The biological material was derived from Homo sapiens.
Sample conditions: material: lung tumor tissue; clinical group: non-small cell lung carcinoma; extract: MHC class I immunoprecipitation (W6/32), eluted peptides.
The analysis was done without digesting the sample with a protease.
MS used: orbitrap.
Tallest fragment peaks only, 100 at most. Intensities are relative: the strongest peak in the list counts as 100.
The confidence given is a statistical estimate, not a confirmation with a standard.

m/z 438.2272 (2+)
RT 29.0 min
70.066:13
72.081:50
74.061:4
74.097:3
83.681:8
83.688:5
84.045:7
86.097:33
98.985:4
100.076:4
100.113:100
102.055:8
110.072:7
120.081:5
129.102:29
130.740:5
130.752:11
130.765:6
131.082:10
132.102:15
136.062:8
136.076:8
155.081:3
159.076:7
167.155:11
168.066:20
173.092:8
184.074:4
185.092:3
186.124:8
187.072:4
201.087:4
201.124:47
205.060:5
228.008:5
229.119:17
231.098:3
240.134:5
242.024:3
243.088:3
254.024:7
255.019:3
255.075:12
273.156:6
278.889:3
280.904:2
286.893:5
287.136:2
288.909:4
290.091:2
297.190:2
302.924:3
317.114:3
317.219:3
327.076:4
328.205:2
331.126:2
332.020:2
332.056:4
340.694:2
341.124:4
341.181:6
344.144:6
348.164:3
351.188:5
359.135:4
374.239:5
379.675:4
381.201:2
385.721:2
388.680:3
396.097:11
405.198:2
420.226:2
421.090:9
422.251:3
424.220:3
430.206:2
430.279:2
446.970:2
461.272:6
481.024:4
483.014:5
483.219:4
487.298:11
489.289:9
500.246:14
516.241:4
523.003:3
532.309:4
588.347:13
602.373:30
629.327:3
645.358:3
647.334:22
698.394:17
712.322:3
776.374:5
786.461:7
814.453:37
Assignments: [(132.10, "y1"), (317.22, "y3"), (374.24, "y4"), (461.27, "y5"), (532.31, "y6"), (647.33, "y7"), (776.37, "y8"), (229.12, "b2"), (344.14, "b3"), (629.33, "y7-H2O"), (201.12, "a2"), (273.16, "int(SGK)"), (331.13, "int(DASG)"), (72.08, "Imm-V"), (84.05, "Imm-E-H2O"), (86.10, "Imm-L/I"), (102.06, "Imm-E")]
Peptide candidates:
1) VEDASGKGL [99%]
Intensity explained: 28%; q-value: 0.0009; From protein: Tapasin (TAPBP, O15533)